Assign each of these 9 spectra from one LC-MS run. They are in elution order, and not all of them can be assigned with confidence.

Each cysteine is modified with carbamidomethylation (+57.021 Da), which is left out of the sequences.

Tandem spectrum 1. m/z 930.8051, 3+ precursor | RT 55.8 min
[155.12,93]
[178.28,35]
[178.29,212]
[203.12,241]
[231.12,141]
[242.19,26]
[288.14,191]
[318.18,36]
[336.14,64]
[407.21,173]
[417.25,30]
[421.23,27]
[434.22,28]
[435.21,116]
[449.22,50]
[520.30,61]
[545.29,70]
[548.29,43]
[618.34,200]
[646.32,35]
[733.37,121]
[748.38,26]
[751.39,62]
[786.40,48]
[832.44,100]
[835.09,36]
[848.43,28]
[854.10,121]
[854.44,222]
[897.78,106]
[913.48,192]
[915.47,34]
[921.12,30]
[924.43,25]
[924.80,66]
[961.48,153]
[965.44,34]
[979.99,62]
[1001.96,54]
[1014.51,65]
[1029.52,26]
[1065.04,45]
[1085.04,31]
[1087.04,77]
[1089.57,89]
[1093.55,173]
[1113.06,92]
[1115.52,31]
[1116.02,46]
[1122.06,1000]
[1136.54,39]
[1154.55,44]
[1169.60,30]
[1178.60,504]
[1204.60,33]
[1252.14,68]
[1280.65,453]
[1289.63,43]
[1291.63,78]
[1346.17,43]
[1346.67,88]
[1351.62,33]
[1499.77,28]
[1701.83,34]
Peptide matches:
* VMGFIGGTSDRPAPISDKEVDAIMNR[+14.0157] | 0.85
Intensity explained: 87%
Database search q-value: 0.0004
Source protein: Transcription termination/antitermination protein NusG (nusG, P0AFG1)
Residues: 89-114
Organism: Escherichia coli
Order not fixed by the main ion series: S9-D10, R11-A13, P14-I15, A22-I23, M24-R26
Peak identities: 203.12 [a2]; 231.12 [b2]; 288.14 [b3]; 318.18 [GFI internal]; 336.14 [MGF internal]; 407.21 [a4]; 434.22 [y3]; 435.21 [b4]; 449.22 [MGFI internal]; 520.30 [a5]; 545.29 [y9 2+]; 548.29 [b5]; 618.34 [y5]; 646.32 [y11 2+]; 733.37 [y6]; 751.39 [y13 2+]; 832.44 [y7]; 835.09 [y23 3+]; 854.10 [y24 3+]; 854.44 [y24 3+ isotope]; 897.78 [y25 3+]; 913.48 [y16 2+]; 915.47 [b18 2+]; 924.80 [prec-H2O 3+]; 961.48 [y8]; 965.44 [b10]; 979.99 [b19 2+]; 1014.51 [y18 2+]; 1029.52 [b20 2+]; 1065.04 [y19 2+]; 1085.04 [y20-NH3 2+]; 1087.04 [b21 2+]; 1089.57 [y9]; 1093.55 [y20 2+]; 1113.06 [y21-H2O 2+]; 1122.06 [y21 2+]; 1169.60 [y22-H2O 2+]; 1178.60 [y22 2+]; 1204.60 [y10]; 1252.14 [y23 2+]; 1280.65 [y24 2+]; 1289.63 [b13]; 1291.63 [y11]; 1346.17 [y25 2+]; 1346.67 [y25 2+ isotope]; 1499.77 [b15]; 1701.83 [b17]

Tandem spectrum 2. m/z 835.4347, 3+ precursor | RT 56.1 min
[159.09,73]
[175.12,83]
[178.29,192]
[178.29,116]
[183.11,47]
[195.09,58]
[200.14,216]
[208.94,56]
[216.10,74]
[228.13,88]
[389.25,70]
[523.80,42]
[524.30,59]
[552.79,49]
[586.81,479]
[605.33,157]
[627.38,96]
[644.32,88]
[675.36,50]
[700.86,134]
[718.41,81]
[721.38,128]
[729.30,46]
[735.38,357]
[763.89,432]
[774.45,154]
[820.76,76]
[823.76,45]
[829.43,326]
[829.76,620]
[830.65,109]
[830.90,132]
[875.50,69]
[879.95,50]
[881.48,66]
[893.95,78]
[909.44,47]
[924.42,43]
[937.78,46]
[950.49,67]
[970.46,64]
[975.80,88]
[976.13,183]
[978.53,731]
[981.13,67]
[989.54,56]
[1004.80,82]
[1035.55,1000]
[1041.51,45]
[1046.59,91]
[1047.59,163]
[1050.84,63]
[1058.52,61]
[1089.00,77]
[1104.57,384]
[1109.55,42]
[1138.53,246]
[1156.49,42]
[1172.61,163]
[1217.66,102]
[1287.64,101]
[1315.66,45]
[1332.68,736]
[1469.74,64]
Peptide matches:
* RIE[+14.0157]TLFTNDLDHGPYISETLR | 0.55
* R[+14.0157]IETLFTNDLDHGPYISETLR | 0.30
The doubt is over which residue is modified.
Source protein: DNA-directed RNA polymerase subunit beta (rpoB, P0A8V4)
Residues: 332-352
Organism: Escherichia coli
Peak identities, taking the likeliest candidate: 175.12 [y1]; 195.09 [HG internal]; 216.10 [TN internal]; 389.25 [y3]; 552.79 [b9 2+]; 586.81 [y10 2+]; 605.33 [y5]; 627.38 [b5]; 644.32 [y11 2+]; 700.86 [y12 2+]; 718.41 [y6]; 735.38 [b12 2+]; 763.89 [b13 2+]; 774.45 [b6]; 829.43 [prec-H2O 3+]; 829.76 [prec-NH3 3+]; 875.50 [b7]; 881.48 [y7]; 893.95 [b15 2+]; 950.49 [b16 2+]; 978.53 [y8]; 989.54 [b8]; 1035.55 [y9]; 1058.52 [b18 2+]; 1104.57 [b9]; 1172.61 [y10]; 1217.66 [b10]; 1287.64 [y11]; 1315.66 [b11-NH3]; 1332.68 [b11]; 1469.74 [b12]

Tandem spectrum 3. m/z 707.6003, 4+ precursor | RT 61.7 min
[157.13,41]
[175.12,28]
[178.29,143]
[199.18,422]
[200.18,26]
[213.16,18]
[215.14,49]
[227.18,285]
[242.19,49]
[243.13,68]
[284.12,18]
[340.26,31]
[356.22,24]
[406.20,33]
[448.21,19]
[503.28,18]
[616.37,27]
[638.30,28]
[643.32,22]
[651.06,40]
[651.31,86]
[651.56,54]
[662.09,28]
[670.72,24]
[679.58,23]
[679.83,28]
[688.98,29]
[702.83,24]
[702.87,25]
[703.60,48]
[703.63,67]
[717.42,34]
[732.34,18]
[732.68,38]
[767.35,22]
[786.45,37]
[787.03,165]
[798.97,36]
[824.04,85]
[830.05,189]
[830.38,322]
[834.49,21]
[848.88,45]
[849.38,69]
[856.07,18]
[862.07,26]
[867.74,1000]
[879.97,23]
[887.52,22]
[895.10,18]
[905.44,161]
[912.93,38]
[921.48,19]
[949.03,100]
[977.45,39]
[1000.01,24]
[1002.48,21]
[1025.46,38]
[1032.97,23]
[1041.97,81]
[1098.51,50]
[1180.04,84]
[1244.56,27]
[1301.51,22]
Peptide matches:
* LLLEYLEEKYEEHLYE[+14.0157]RDEGDK | 0.40
* LLLEYLEEKYEEHLYER[+14.0157]DEGDK | 0.20
* LLLEYLEEKYEEHLYERD[+14.0157]EGDK | 0.20
The doubt is over which residue is modified.
Peak identities, taking the likeliest candidate: 199.18 [a2]; 215.14 [LE-CO internal]; 227.18 [b2]; 243.13 [LE internal]; 340.26 [b3]; 356.22 [LLE internal]; 406.20 [LEY internal]; 448.21 [y4]; 638.30 [y10 2+]; 651.06 [y20 4+]; 651.31 [y20 4+ isotope]; 651.56 [y20 4+ 2nd isotope]; 702.83 [y11 2+]; 732.68 [y17 3+]; 767.35 [y12 2+]; 787.03 [y18 3+]; 830.05 [y19 3+]; 830.38 [y19 3+ isotope]; 848.88 [y13 2+]; 849.38 [y13 2+ isotope]; 867.74 [y20 3+]; 905.44 [y21 3+]; 912.93 [y14 2+]; 977.45 [y15 2+]; 1025.46 [y8]; 1032.97 [y16-H2O 2+]; 1041.97 [y16 2+]; 1098.51 [y17 2+]; 1180.04 [y18 2+]; 1244.56 [y19 2+]

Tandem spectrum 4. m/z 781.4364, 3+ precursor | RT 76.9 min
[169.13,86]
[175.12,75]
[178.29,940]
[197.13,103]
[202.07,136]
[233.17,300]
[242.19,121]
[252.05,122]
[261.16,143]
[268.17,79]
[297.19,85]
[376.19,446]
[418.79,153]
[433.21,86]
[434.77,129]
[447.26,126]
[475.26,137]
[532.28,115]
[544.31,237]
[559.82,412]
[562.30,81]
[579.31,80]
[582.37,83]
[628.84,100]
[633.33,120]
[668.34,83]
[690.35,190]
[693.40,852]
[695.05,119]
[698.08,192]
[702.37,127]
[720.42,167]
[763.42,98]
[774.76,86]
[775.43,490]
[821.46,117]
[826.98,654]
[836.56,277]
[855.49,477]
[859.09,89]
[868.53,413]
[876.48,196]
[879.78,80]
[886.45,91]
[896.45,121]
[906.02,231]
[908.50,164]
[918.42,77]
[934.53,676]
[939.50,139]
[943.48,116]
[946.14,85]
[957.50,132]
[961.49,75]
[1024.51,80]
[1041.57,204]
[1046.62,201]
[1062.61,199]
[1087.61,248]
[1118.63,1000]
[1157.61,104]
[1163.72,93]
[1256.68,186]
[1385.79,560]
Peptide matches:
* FIDVGTGPGLPGIPLSIVRPEAH | 0.90
Intensity explained: 56%
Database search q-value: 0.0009
Source protein: Ribosomal RNA small subunit methyltransferase G (rsmG, P0A6U7)
Residues: 69-91
Organism: Escherichia coli
Order not fixed by the main ion series: F1-I2, P8-L10, P11-I13, P14-L15, I17-H23
Peak identities: 233.17 [a2]; 261.16 [b2]; 268.17 [PGL internal]; 376.19 [b3]; 447.26 [a4]; 475.26 [b4]; 532.28 [b5]; 559.82 [y10 2+]; 633.33 [b6]; 690.35 [b7]; 693.40 [y13 2+]; 775.43 [prec-H2O 3+]; 821.46 [y7]; 826.98 [y16 2+]; 855.49 [y17 2+]; 906.02 [y18 2+]; 908.50 [y8]; 934.53 [y19 2+]; 939.50 [b10-H2O]; 957.50 [b10]; 1041.57 [y21 2+]; 1118.63 [y10]; 1385.79 [y13]

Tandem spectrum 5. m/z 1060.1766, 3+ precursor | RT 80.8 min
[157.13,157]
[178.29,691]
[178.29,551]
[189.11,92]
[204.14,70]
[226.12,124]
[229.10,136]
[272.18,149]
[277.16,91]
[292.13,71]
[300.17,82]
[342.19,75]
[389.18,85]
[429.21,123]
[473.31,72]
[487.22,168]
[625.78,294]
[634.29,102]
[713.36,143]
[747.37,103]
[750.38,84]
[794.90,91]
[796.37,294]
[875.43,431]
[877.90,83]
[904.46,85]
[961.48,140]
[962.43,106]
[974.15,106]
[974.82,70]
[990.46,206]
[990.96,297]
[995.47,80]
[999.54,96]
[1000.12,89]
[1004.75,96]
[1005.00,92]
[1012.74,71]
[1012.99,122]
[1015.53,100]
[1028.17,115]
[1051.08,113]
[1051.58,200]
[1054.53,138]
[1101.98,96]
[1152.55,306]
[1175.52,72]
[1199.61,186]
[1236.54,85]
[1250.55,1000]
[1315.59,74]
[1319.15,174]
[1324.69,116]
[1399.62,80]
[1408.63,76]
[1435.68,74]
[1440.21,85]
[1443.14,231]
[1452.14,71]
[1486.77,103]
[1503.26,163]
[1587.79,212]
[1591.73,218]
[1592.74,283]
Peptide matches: no confident match

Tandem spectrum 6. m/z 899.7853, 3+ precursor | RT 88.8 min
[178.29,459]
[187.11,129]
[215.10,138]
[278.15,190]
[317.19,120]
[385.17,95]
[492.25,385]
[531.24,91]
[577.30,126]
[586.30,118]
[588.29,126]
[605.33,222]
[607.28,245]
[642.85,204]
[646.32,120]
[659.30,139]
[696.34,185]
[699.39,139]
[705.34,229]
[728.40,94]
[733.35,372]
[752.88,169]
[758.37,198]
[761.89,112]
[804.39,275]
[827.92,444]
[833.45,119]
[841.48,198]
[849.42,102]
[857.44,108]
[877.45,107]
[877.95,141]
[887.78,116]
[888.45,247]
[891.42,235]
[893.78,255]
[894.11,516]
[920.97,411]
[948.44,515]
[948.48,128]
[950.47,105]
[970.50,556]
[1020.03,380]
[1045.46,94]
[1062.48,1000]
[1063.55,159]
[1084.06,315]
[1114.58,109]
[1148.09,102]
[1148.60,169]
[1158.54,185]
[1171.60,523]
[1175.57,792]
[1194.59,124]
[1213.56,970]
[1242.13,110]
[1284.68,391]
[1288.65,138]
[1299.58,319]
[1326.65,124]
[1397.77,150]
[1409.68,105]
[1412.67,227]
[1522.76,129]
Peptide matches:
* DVSTQQVVSVGASLIPFLEHDDANR | 0.90
Intensity explained: 40%
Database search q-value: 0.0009
Source protein: DNA-directed RNA polymerase subunit beta (rpoB, P0A8V4)
Residues: 654-678
Organism: Escherichia coli
Order not fixed by the main ion series: D1-V2, S3-T4, G11-A12, S13-L14, P16-R25
Peak identities: 187.11 [a2]; 215.10 [b2]; 385.17 [b4-H2O]; 531.24 [b5]; 607.28 [y10 2+]; 659.30 [b6]; 758.37 [b7]; 827.92 [y15 2+]; 857.44 [b8]; 877.45 [y16 2+]; 877.95 [y16 2+ isotope]; 893.78 [prec-H2O 3+]; 894.11 [prec-NH3 3+]; 920.97 [y17 2+]; 970.50 [y18 2+]; 1020.03 [y19 2+]; 1084.06 [y20 2+]; 1148.09 [y21 2+]; 1148.60 [y21 2+ isotope]; 1171.60 [b12]; 1213.56 [y10]; 1242.13 [y23 2+]; 1326.65 [y11]

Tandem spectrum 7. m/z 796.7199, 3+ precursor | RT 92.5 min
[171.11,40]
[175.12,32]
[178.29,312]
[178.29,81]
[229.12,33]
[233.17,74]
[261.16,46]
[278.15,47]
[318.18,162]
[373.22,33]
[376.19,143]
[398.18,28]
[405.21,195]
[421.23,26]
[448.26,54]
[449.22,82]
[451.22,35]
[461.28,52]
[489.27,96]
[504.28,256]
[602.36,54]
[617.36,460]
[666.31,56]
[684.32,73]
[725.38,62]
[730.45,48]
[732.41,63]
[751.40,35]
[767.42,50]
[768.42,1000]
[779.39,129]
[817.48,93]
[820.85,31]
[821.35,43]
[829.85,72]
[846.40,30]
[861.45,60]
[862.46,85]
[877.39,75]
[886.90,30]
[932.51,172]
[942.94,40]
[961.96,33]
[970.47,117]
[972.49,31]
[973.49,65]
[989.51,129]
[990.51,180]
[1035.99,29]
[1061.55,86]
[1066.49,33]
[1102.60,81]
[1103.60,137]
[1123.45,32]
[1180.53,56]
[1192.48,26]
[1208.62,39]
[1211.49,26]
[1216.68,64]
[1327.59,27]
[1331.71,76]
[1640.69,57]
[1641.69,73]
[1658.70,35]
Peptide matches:
* VAFMPWNGYNFEDSILVSE[+14.0157]R | 0.65
Peak identities: 171.11 [b2]; 175.12 [y1]; 318.18 [b3]; 398.18 [PWN internal]; 405.21 [y3]; 421.23 [a4]; 449.22 [b4]; 504.28 [y4]; 617.36 [y5]; 730.45 [y6]; 817.48 [y7]; 846.40 [b7]; 932.51 [y8]; 961.96 [y16-NH3 2+]; 970.47 [y16 2+]; 1035.99 [y17 2+]; 1061.55 [y9]; 1066.49 [b9]; 1180.53 [b10]; 1208.62 [y10]; 1327.59 [b11]; 1640.69 [b14-H2O]; 1641.69 [b14-H2O isotope]; 1658.70 [b14]

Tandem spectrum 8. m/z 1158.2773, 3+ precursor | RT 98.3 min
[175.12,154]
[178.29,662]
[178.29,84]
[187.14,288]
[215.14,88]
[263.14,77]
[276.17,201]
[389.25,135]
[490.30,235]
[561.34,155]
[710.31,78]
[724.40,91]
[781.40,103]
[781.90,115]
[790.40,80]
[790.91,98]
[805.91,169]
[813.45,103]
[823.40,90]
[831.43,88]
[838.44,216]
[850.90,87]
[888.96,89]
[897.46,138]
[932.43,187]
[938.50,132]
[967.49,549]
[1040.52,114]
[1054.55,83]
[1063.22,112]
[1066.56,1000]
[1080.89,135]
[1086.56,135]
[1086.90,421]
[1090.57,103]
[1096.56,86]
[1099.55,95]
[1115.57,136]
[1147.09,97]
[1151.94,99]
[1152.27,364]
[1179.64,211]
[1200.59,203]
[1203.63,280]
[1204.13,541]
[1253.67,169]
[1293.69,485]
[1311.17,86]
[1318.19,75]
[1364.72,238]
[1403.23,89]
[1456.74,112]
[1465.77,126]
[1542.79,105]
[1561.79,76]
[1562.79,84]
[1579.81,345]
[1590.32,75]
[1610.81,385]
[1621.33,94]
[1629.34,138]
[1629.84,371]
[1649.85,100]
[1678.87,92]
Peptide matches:
* TLPLNEALQWHFELTVNTANIVENYATLTR as its M+1 isotope | 0.90
* TLPLNEALQWHFELTVN[+0.9840]TANIVENYATLTR | 0.10
The extra dalton could be deamidation or an isotope peak.
Intensity explained: 69%
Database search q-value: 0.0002
Source protein: Sulfite reductase [NADPH] flavoprotein alpha-component (cysJ, Q8X7U1)
Residues: 308-337
Organism: Escherichia coli
Order not fixed by the main ion series: T1-L2, P3-E13, L14-T15, V16-N17
Peak identities, taking the likeliest candidate: 175.12 [y1]; 187.14 [a2]; 215.14 [b2]; 276.17 [y2]; 389.25 [y3]; 490.30 [y4]; 561.34 [y5]; 724.40 [y6]; 781.40 [b13-H2O 2+]; 781.90 [b13-H2O 2+ isotope]; 790.40 [b13 2+]; 790.91 [b13 2+ isotope]; 831.43 [y15-NH3 2+]; 838.44 [y7]; 888.96 [b15-NH3 2+]; 897.46 [b15 2+]; 938.50 [b16-NH3 2+]; 967.49 [y8]; 1054.55 [b18 2+]; 1066.56 [y9]; 1086.56 [y28 3+]; 1086.90 [y28 3+ isotope]; 1147.09 [b20 2+]; 1151.94 [prec-H2O 3+]; 1152.27 [prec-NH3 3+]; 1179.64 [y10]; 1203.63 [b21 2+]; 1204.13 [b21 2+ isotope]; 1293.69 [y11]; 1364.72 [y12]; 1465.77 [y13]; 1561.79 [b13-H2O]; 1562.79 [b13-H2O isotope]; 1579.81 [b13]; 1590.32 [b28-NH3 2+]; 1629.34 [y28 2+]; 1629.84 [y28 2+ isotope]; 1678.87 [y15]

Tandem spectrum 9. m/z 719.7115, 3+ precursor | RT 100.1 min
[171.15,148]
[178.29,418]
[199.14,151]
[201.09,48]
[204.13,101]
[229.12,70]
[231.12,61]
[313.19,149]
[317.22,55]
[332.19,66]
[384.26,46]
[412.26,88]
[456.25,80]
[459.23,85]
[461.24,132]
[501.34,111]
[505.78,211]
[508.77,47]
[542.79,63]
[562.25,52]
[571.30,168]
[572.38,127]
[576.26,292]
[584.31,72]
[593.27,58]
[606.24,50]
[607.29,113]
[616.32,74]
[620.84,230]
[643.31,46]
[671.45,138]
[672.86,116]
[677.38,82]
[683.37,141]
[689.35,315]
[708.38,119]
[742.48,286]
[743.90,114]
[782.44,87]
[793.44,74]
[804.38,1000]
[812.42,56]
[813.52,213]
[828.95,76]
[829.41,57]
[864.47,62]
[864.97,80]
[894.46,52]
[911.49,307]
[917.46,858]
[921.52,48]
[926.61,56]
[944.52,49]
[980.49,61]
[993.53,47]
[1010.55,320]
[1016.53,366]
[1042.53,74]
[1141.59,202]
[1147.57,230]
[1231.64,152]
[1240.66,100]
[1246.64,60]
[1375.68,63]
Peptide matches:
* VVNVGDVVEVMVLDIDE[+14.0157]E[+14.0157]R | 0.50
* VVNVGDVVEVMVLDIDEE[+14.0157]R[+14.0157] | 0.35
The doubt is over which residue is modified.
Source protein: Small ribosomal subunit protein bS1 (rpsA, P0AG69)
Residues: 321-339
Organism: Escherichia coli
Peak identities, taking the likeliest candidate: 171.15 [a2]; 199.14 [b2]; 229.12 [VE internal]; 231.12 [VM internal]; 313.19 [b3]; 384.26 [a4]; 412.26 [b4]; 459.23 [y7 2+]; 461.24 [y3]; 508.77 [y8 2+]; 576.26 [y4]; 584.31 [b6]; 683.37 [b7]; 689.35 [y5]; 782.44 [b8]; 804.38 [y6]; 894.46 [b9-NH3]; 911.49 [b9]; 917.46 [y7]; 993.53 [b10-NH3]; 1010.55 [b10]; 1016.53 [y8]; 1141.59 [b11]; 1147.57 [y9]; 1240.66 [b12]; 1246.64 [y10]; 1375.68 [y11]

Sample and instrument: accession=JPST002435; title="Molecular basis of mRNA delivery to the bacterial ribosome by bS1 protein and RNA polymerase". Derived from Escherichia coli. Experimental condition: fraction: peptide SEC fraction 7. The digest was prepared with trypsin. The instrument in this experiment was Orbitrap Fusion Lumos; ions were fragmented by HCD.